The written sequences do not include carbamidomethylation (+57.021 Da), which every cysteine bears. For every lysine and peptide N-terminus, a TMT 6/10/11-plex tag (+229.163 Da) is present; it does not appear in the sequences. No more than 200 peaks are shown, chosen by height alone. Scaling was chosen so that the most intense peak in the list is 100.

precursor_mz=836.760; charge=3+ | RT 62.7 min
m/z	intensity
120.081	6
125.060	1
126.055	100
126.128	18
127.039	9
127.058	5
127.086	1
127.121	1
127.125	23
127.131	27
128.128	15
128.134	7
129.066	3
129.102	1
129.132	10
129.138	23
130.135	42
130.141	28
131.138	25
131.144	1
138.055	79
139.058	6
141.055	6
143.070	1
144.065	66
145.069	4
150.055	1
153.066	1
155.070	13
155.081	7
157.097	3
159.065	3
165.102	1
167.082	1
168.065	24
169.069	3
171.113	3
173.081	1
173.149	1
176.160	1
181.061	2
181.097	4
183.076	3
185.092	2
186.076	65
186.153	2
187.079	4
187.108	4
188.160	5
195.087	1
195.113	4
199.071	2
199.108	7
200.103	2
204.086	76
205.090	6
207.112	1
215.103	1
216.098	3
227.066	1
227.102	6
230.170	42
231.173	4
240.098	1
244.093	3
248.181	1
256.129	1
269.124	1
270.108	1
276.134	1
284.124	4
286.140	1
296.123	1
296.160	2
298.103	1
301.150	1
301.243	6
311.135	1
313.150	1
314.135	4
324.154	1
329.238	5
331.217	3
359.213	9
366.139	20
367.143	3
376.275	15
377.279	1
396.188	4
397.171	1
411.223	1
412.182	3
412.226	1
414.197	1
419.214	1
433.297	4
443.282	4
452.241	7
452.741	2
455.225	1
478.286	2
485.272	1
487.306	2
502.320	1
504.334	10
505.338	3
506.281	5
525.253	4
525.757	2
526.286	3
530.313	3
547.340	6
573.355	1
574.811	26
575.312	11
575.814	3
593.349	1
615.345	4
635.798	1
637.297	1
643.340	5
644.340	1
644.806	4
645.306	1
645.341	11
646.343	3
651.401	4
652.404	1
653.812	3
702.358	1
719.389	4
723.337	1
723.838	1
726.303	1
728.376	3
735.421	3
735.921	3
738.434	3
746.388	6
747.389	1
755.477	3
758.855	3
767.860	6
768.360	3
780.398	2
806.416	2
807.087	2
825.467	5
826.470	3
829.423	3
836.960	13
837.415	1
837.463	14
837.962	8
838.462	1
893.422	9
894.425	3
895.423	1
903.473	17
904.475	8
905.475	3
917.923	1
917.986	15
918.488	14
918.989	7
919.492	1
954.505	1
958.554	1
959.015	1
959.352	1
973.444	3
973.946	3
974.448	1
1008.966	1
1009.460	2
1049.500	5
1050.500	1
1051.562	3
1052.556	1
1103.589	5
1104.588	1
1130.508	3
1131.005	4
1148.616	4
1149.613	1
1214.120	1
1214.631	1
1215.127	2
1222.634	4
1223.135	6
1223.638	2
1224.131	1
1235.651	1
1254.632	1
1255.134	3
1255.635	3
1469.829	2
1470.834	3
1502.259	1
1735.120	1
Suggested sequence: VNSDTM[Oxidation]PTNTVSLPSGDNGK [high]
Modifications: oxidation on M6; Formula: C98[13C]8H176N26[15N]2O39S; Share of listed intensity explained: 31%; Cleavages seen: 13 of 19; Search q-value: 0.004; From protein: Teneurin-3 (TENM3, Q9P273); Residues: 353-372; Observed mass: 2507.258 Da
What each peak is:
mz,ion
376.275,y1
433.297,y2
547.340,y3
719.389,y5
806.416,y6
903.473,y7
452.241,y7 2+
1103.589,y9
329.238,b1
443.282,b2
530.313,b3
645.341,b4
746.388,b5
893.422,b6
702.358,y5-NH3
728.376,b5-H2O
829.423,b6-CH4SO
973.444,b7-NH3
301.243,a1
502.320,a3
1254.632,p 2+
230.170,tag ion
126.128,reporter ion
127.121,reporter ion
127.125,reporter ion
127.131,reporter ion
128.128,reporter ion
128.134,reporter ion
129.132,reporter ion
129.138,reporter ion
130.135,reporter ion
130.141,reporter ion
131.138,reporter ion
131.144,reporter ion
231.173,tag ion iso1
377.279,y1 iso1
452.741,y7 2+ iso1
646.343,b4 iso1
747.389,b5 iso1
894.425,b6 iso1
895.423,b6 iso2
904.475,y7 iso1
905.475,y7 iso2
974.448,b7-NH3 iso1
1104.588,y9 iso1
1255.134,p 2+ iso1
1255.635,p 2+ iso2

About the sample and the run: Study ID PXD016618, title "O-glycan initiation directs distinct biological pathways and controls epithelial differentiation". The sample is from Homo sapiens. Sample details: run type: fraction series; strain: HaCaT; material: keratinocyte cell line; extract: Jacalin lectin enriched desialylated O-glycopeptides; method: TMT10plex, Orbitrap Fusion, HCD/ETD; mixed conditions: wild type, GALNT1 knockout, GALNT2 knockout, GALNT3 knockout (three clones each); fraction: high pH fraction 3. Proteins were cut into peptides with trypsin.